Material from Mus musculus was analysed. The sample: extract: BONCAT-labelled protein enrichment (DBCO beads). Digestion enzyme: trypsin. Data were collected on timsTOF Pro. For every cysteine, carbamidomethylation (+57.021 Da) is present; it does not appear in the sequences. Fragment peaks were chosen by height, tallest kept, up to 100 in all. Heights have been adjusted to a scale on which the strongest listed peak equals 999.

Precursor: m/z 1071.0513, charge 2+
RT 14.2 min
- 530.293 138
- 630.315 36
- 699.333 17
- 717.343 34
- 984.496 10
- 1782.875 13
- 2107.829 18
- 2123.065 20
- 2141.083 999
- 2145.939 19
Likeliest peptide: LSASAAESPVAGGSGGAAAVPAAGSK - toss-up
Observed mass: 2140.088 Da
Explained peaks: 2141.083 (precursor); 530.293 (y(6)); 630.315 (b(7)); 717.343 (b(8)); 699.333 (b(8)-H2O); 1782.875 (y(22)); 984.496 (b(11))